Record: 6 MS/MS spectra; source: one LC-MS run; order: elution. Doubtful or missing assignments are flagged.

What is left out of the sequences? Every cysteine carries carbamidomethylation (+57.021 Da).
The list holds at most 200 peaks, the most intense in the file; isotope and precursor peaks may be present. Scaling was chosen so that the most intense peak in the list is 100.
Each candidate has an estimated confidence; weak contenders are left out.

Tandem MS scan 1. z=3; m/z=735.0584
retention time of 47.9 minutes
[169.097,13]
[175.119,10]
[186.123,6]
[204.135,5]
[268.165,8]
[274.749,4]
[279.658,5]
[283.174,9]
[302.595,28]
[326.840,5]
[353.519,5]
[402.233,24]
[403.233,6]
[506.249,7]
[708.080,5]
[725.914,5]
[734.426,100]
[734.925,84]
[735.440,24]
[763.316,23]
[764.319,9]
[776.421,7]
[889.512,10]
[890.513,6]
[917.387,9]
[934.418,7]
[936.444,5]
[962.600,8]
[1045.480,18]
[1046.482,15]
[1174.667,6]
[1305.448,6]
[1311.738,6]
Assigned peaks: {"204.135": "y2 +GK", "402.233": "y4 +PT", "776.421": "y7 +FNI", "889.512": "y8 +L", "763.316": "b6", "917.387": "b8 +PG", "1045.480": "b9 +K", "186.123": "y2-H2O", "268.165": "int(PAV)", "283.174": "int(PGK)", "403.233": "y4 isotope", "764.319": "b6 isotope", "890.513": "y8 isotope", "1046.482": "b9 isotope"}
Best match: CDRPYAPGKPAVLFNIPTGK via the M+2 peak
Estimated probability: 90%
Molecular formula: C100H157N27O27S; Calculated monoisotopic mass: 2200.1463 Da

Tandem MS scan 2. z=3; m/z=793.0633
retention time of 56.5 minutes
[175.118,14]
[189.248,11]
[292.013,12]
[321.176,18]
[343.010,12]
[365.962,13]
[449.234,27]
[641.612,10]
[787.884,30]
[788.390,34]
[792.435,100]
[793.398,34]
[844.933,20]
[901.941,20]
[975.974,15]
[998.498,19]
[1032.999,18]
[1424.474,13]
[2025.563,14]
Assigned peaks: {"321.176": "y3 +SSK", "449.234": "y5 +GA", "998.498": "y10", "788.390": "y15++", "844.933": "y16++ +L", "975.974": "y18++ +FD", "1032.999": "y19++ +N"}
Best match: ALQNFDLPQ(+0.98)DHVYSVTVGASSK
Estimated probability: 75%

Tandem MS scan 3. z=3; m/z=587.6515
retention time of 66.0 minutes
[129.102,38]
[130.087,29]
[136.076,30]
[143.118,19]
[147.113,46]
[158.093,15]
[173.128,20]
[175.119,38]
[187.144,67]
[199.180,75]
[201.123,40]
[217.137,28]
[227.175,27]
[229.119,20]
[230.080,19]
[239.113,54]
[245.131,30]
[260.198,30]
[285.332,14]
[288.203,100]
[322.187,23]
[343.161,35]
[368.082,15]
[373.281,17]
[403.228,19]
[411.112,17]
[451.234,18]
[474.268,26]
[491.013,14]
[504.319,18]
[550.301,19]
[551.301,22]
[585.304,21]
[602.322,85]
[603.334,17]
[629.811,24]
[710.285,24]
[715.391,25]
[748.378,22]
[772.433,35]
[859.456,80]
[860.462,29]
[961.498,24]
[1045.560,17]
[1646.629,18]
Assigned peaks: {"175.119": "y1 +R", "288.203": "y2 +L", "403.228": "y3 +D", "474.268": "y4 +A", "602.322": "y5 +Q", "772.433": "y7 +GI", "859.456": "y8 +S", "1045.560": "y10 +SV", "230.080": "b2 +DN", "715.391": "b6", "158.093": "y1-NH3", "585.304": "y5-NH3", "860.462": "y8 isotope"}
Best match: DNKIMISVSGIQADLR via the M+1 peak
Estimated probability: 99%
Molecular formula: C74H130N22O25S; Calculated monoisotopic mass: 1758.9298 Da

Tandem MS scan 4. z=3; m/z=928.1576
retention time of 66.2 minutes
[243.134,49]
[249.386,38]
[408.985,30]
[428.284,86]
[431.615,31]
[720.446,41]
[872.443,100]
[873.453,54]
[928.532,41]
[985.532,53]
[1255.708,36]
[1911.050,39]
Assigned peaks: {"428.284": "y4", "872.443": "y9", "985.532": "y10 +L", "243.134": "b2 +EI", "873.453": "y9 isotope"}
Best match: EIVLNSKEIEVQDAEVLGNDGTPLAK via the M+1 peak
Estimated probability: 60%

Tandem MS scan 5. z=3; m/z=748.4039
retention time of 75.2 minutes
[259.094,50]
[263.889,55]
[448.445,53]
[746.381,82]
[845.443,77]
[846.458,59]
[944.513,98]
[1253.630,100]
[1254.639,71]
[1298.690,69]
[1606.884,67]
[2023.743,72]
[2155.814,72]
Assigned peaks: {"746.381": "y6", "845.443": "y7 +V", "944.513": "y8 +V", "1298.690": "b11", "1606.884": "b14-H2O", "259.094": "int(EE)"}
Best match: ISREQLEETVLVVQNTVER via the M+1 peak
Estimated probability: 60%

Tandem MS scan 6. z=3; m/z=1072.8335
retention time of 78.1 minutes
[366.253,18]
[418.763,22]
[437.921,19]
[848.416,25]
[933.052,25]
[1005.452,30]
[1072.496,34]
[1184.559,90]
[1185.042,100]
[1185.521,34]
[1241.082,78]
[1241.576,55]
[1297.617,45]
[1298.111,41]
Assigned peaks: {"1005.452": "y16++", "1184.559": "y20++", "1241.082": "y21++ +I", "1297.617": "y22++ +L", "848.416": "b7", "1072.496": "prec+++", "1241.576": "y21++ isotope", "1298.111": "y22++ isotope"}
Best match: SQENYLISGVDNAETLRDWNEEFQTTR via the M+1 peak
Estimated probability: 55%

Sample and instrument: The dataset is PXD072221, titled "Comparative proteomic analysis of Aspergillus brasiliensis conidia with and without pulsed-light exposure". The specimen is from Aspergillus brasiliensis CBS 101740. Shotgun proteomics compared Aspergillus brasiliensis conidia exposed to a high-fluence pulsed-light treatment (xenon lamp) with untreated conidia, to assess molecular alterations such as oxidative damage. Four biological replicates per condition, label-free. The protein sample was treated with trypsin for digestion. What were the spectra measured on? Q Exactive HF.